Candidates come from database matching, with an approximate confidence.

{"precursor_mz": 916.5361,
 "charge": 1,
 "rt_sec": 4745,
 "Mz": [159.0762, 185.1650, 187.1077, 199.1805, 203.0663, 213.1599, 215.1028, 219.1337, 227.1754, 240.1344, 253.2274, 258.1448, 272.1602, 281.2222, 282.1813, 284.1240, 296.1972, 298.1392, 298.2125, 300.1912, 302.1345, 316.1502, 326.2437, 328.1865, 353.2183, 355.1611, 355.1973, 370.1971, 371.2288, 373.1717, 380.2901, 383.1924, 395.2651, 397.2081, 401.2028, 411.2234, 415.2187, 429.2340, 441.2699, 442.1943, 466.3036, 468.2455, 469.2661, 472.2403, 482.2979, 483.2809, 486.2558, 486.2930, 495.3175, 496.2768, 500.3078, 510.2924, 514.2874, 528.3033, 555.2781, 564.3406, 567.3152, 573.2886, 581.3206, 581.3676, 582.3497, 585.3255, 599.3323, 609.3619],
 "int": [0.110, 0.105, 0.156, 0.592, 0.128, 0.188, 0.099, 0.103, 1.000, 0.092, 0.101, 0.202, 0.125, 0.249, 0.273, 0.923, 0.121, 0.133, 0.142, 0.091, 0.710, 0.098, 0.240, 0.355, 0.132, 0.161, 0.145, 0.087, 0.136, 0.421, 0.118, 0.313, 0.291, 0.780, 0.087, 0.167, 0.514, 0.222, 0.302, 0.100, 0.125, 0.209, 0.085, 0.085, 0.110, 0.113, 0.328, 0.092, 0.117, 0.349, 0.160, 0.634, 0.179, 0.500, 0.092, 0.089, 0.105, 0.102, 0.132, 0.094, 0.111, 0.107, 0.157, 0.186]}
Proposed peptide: LLVDSVASL
Confidence in the match: 98%
Modifications: none; Formula: C41H73N9O14; Monoisotopic mass: 915.5277 Da; Precursor mass error: +1.2 ppm; Bond coverage: 5 of 8; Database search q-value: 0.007; From protein: Alanine--glyoxylate aminotransferase (AGXT, P21549); Protein positions: 180-188; Taxon: Homo sapiens
Peak labels:
- y2, 219.1337
- b2, 227.1754
- b3, 326.2437
- b4, 441.2699
- b5, 528.3033
- y3-H2O, 272.1602
- y4-H2O, 371.2288
- y6-H2O, 573.2886
- b5-H2O, 510.2924
- b6-H2O, 609.3619
- a2, 199.1805
- a5, 500.3078
- internal-SVA-H2O, 240.1344
- internal-SVA, 258.1448
- internal-VDS-H2O, 284.1240
- internal-VDS, 302.1345
- internal-LVD, 328.1865
- internal-DSVA, 373.1717
- internal-VDSV, 401.2028
- internal-LVDS, 415.2187

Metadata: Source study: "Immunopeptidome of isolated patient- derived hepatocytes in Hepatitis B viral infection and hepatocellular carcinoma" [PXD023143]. The origin of the sample is Homo sapiens. Sample preparation did not include digestion with a protease. Spectra were acquired by HCD fragmentation; the instrument was Orbitrap Fusion Lumos.